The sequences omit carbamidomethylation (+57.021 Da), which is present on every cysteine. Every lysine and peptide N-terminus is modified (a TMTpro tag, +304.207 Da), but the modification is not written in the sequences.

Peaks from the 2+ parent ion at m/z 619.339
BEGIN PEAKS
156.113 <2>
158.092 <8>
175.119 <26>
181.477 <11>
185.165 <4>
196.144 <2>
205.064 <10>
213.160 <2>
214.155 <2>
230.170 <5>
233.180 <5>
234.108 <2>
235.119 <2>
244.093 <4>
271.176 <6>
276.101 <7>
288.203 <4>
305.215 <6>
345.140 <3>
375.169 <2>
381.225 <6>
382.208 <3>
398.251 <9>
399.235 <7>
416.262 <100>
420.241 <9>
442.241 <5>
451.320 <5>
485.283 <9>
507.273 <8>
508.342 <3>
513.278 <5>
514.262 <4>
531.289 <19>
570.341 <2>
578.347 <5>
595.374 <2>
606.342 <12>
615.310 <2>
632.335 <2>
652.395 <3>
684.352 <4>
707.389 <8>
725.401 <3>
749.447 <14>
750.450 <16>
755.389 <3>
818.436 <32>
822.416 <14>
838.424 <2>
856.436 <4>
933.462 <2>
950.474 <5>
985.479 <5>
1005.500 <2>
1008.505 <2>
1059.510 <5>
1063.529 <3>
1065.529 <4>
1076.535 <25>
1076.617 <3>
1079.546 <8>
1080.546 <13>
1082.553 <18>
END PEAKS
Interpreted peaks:
175.12 → y1 +R
288.20 → y2 +I
416.26 → y3 +Q
531.29 → y4 +N(+0.98)
632.34 → y5 +T
818.44 → y7 +SV
420.24 → b1 +D
507.27 → b2 +S
606.34 → b3 +V
707.39 → b4 +T
822.42 → b5 +N(+0.98)
950.47 → b6 +Q
158.09 → y1-NH3
271.18 → y2-NH3
398.25 → y3-H2O
399.24 → y3-NH3
513.28 → y4-H2O
514.26 → y4-NH3
615.31 → y5-NH3
578.35 → a3
244.09 → internal N(+0.98)Q
345.14 → internal TN(+0.98)Q
305.22 → whole tag
Candidates, best first:
- DSVTN(+0.98)QIR (firm, 99%)
Molecular formula: C45[13C]7H89N13[15N]2O19; Theoretical neutral mass: 1236.6635 Da; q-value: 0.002; From protein: Receptor-type tyrosine-protein phosphatase zeta (Ptprz1, B9EKR1); Stretches of unproven order: none

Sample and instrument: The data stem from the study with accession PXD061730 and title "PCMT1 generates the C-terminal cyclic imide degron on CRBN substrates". The study's record names Homo sapiens and Mus musculus. Experimental condition: run type: fraction series; material: hippocampus; tmt channels: wild type and Crbn knockout mice (4 each); fraction: 4. Enzyme used for proteolysis: trypsin. Acquisition: HCD on Orbitrap Eclipse.